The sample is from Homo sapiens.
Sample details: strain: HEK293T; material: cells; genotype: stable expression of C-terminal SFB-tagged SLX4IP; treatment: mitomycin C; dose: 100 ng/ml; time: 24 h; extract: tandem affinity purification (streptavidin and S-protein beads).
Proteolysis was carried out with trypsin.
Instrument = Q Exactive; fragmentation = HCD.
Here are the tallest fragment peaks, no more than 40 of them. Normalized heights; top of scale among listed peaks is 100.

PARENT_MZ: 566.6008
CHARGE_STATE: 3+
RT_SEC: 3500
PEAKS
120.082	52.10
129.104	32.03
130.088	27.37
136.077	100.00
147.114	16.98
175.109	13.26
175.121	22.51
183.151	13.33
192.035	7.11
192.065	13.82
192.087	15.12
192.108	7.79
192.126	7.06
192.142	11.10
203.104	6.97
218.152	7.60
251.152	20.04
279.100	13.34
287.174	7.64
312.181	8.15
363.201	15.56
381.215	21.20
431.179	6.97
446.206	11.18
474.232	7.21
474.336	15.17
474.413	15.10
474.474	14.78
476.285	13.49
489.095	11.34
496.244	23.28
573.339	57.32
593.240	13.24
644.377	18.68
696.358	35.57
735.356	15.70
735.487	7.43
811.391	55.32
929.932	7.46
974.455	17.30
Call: TTGFGM[Oxidation]IYDSLDYAK (prob. 0.99)
Modifications: oxidation on M6 | Precursor mass error: +8.9 ppm | Bond coverage: 8 of 14 | Protein's organism: Homo sapiens
Ion assignments:
  120.082 immonium F
  129.104 y1-H2O
  130.088 y1-NH3
  136.077 immonium Y
  147.114 y1
  175.109 a2
  203.104 b2
  218.152 y2
  279.100 internal YD
  381.215 y3
  431.179 internal DSLD
  446.206 b5-H2O
  496.244 y4
  593.240 b6-H2O
  696.358 y6
  811.391 y7
  974.455 y8